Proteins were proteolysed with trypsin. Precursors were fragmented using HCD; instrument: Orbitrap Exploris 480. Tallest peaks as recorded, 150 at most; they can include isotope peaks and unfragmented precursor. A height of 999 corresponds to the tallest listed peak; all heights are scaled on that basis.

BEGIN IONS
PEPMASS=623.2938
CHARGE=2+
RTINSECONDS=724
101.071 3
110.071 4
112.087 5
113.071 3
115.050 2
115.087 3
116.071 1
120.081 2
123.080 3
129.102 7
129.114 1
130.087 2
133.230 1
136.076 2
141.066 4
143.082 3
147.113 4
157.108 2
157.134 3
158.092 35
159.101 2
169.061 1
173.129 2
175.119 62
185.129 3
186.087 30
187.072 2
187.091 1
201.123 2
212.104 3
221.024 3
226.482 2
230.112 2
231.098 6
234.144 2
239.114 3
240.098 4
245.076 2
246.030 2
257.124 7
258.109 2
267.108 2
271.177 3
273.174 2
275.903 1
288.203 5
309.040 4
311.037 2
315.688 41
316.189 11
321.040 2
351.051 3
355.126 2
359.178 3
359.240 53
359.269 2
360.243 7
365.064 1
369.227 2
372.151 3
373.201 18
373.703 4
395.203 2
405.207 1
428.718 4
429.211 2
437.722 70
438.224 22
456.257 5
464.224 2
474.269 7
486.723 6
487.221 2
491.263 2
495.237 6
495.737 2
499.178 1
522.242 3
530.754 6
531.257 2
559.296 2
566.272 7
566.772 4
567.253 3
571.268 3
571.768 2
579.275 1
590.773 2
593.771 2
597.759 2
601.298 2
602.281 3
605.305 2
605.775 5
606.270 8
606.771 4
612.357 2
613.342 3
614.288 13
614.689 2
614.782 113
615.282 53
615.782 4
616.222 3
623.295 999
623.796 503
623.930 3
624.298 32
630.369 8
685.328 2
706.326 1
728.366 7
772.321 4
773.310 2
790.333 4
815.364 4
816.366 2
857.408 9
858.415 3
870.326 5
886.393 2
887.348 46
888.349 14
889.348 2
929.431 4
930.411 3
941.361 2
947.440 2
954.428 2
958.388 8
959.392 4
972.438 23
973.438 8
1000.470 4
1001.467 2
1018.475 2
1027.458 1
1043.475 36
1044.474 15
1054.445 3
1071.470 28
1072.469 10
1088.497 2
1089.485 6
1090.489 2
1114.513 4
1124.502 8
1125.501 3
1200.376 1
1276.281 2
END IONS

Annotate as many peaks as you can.
112.087 Imm-R-17, 115.087 internal AA-28, 129.114 Imm-R, 143.082 internal AA, 157.108 y1-18, 157.134 internal AL-28, 158.092 a2, 169.061 b2-17, 175.119 y1, 185.129 internal AL, 186.087 b2, 187.072 internal AD, 187.091 b2 iso1, 239.114 b3-18, 240.098 b3-17, 245.076 internal DE, 257.124 b3, 258.109 internal AAD, 271.177 y2-17, 288.203 y2, 315.688 y5^2+, 316.189 y5^2+ iso1, 355.126 b4-17, 359.240 y3, 360.243 y3 iso1, 372.151 b4, 373.201 y6^2+, 373.703 y6^2+ iso1, 428.718 y7-18^2+, 429.211 y7-17^2+, 437.722 y7^2+, 438.224 y7^2+ iso1, 456.257 y4-18, 474.269 y4, 486.723 y8-17^2+, 487.221 y8-17^2+ iso1, 495.237 y8^2+, 495.737 y8^2+ iso1, 522.242 y9-17^2+, 530.754 y9^2+, 531.257 y9^2+ iso1, 566.272 y10^2+, 566.772 y10^2+ iso1, 612.357 y5-18, 613.342 y5-17, 614.288 precursor-18^2+, 614.782 precursor-17^2+, 615.282 precursor-17^2+ iso1, 615.782 precursor-17^2+ iso2, 616.222 b6, 623.295 precursor^2+, 623.796 precursor^2+ iso1, 624.298 precursor^2+ iso2, 630.369 y5, 728.366 y6-17, 772.321 b7, 857.408 y7-17, 858.415 y7-17 iso1, 870.326 b8-17, 887.348 b8, 888.349 b8 iso1, 889.348 b8 iso2, 941.361 b9-17, 958.388 b9, 959.392 b9 iso1, 972.438 y8-17, 973.438 y8-17 iso1, 1043.475 y9-17, 1044.474 y9-17 iso1, 1054.445 b10-17, 1071.470 b10, 1072.469 b10 iso1, 1114.513 y10-17

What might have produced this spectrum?
1. NAADEDRDALR | confident